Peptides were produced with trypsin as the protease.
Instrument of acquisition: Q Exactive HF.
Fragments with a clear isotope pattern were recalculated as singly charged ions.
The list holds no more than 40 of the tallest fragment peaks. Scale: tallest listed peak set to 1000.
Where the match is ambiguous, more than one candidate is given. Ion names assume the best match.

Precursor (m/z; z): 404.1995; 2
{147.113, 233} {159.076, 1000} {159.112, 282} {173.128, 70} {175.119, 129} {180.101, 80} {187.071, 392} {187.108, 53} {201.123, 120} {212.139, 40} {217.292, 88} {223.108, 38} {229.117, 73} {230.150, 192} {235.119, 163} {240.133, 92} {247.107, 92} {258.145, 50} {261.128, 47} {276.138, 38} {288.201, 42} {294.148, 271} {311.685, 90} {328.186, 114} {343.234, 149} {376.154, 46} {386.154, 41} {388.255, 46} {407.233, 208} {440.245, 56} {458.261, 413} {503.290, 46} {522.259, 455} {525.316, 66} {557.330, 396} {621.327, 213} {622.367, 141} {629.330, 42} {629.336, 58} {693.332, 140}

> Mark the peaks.
147.113	y1
294.148	y2
407.233	y3
522.259	y4
621.327	y5
187.071	b2
230.150	y2-CH4SO
276.138	y2-H2O
343.234	y3-CH4SO
458.261	y4-CH4SO
557.330	y5-CH4SO
159.076	a2
258.145	a3
201.123	int DL-CO
229.117	int DL
261.128	int LM(+15.99)
328.186	int VDL
376.154	int DLM(+15.99)

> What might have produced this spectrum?
DAVDLM(+15.99)K
Assignment confidence: confident
Other contenders: none close

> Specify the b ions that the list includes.
b2.